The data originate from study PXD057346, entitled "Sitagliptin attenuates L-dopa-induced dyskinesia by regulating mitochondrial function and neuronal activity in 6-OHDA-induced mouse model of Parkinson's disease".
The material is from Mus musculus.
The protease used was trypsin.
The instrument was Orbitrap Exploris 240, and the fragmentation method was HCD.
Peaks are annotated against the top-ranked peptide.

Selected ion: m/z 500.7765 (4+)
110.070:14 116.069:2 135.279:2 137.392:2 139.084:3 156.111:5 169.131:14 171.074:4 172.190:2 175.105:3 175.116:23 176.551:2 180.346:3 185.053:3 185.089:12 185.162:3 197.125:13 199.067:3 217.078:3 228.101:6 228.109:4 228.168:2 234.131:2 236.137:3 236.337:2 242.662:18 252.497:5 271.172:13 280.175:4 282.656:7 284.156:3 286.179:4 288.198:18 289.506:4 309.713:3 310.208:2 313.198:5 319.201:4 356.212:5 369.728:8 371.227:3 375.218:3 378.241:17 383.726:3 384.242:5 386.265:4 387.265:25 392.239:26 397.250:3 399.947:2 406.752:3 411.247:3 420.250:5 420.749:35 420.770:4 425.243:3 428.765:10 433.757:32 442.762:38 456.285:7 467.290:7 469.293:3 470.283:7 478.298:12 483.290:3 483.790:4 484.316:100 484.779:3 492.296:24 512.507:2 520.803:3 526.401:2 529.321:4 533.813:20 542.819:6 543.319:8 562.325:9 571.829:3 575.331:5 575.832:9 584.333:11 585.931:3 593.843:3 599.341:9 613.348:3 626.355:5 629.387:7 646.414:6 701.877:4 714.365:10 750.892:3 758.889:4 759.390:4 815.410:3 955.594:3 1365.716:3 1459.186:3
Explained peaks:
y1: 175.116
y2: 288.198
y3: 387.265
y4: 484.316
y4^2: 242.662
y5: 599.341
y6: 714.365
y7: 815.410
b1: 386.265
b3: 646.414
b4^2: 392.239
b5^2: 442.762
b6^2: 492.296
b7^2: 542.819
b11^2: 758.889
y2-17: 271.172
y4-17: 467.290
b3-17: 629.387
b4-17^2: 383.726
b5-18^2: 433.757
b6-18^2: 483.290
b7-18^2: 533.813
b8-18^2: 584.333
PV-28 internal: 169.131
PV internal: 197.125
TD-18 internal: 199.067
TD internal: 217.078
PVI internal: 310.208
imm(H): 110.070
b7^2 13C: 543.319
b11^2 13C: 759.390
Candidates, best first:
  [+229.1629]-RIFHTVTTTDDPVIR [99%]
Monoisotopic mass: 1999.1054 Da; Intensity explained: 60%; Cleavages seen: 13 of 14; Protein match: Eukaryotic translation initiation factor 3 subunit D (Eif3d, O70194); Protein positions: 222-236; Organism: Mus musculus; Stretches of unproven order: I2-F3